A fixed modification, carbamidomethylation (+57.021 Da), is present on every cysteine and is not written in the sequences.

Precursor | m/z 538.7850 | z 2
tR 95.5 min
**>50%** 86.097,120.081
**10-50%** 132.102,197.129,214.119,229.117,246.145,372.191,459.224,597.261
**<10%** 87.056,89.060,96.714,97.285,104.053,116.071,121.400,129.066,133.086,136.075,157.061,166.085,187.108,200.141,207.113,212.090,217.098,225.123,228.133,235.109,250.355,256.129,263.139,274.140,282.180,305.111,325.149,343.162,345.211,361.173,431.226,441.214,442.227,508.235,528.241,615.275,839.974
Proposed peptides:
1. [-17.0265]-QIFSSSVVNI (99%)
Share of listed intensity explained: 80%
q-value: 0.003
Species: Psylliodes chrysocephalus
Stretches of unproven order: Q1-I2, S5-V7
Assigned peaks:
ion	m/z
imm(L/I)	86.10
imm(N)	87.06
imm(F)	120.08
y1	132.10
int SV	187.11
a2	197.13
b2-H2O	207.11
int VN	214.12
int FS-H2O	217.10
b2	225.12
y2-H2O	228.13
y2-NH3	229.12
int FS	235.11
y2	246.15
int SSV-H2O	256.13
int SSV	274.14
y3	345.21
int SSSV	361.17
b3	372.19
a4	431.23
b4-H2O	441.21
b4	459.22
b5-H2O	528.24
b6-H2O	615.28

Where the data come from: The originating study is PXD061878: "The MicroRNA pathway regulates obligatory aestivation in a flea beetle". Sampled organism(s): Psylliodes chrysocephalus. Recorded for this sample: material: whole body, adult females (pool of 4). For digestion, trypsin was used. Spectra were recorded on Q Exactive using HCD fragmentation.